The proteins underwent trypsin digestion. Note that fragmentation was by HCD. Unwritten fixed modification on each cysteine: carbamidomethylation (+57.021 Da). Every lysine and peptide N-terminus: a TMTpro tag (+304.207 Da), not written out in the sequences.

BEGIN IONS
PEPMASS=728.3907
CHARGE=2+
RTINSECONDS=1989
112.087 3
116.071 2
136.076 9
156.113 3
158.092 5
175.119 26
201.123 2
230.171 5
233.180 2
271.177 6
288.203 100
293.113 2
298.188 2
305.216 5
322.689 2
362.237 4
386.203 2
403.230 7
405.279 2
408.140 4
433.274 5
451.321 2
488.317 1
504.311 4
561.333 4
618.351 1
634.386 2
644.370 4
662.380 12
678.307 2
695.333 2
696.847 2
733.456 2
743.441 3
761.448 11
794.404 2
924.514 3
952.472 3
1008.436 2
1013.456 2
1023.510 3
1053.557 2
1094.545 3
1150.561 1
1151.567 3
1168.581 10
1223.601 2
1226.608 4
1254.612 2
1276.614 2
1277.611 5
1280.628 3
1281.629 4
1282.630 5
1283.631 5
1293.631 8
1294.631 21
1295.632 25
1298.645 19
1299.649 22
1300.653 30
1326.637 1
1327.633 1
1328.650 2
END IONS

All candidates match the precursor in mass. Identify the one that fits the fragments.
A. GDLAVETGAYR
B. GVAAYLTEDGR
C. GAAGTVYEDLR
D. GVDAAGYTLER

It is C, GAAGTVYEDLR.

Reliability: 99%
What each peak is: imm R-NH3 (112.087), imm Y (136.076), y_1-NH3 (158.092), y_1 (175.119), internal TV (201.123), y_2-NH3 (271.177), y_2 (288.203), internal YE (293.113), whole tag (305.216), b_1 (362.237), y_3-NH3 (386.203), y_3 (403.230), a_2 (405.279), internal YED (408.140), b_2 (433.274), b_3 (504.311), b_4 (561.333), a_5 (634.386), b_5-H2O (644.370), b_5 (662.380), y_5-NH3 (678.307), y_5 (695.333), a_6 (733.456), b_6-H2O (743.441), b_6 (761.448), y_6 (794.404), b_7 (924.514), y_8 (952.472), y_9 (1023.510), b_8 (1053.557), y_10 (1094.545), b_9-H2O (1150.561), b_9 (1168.581)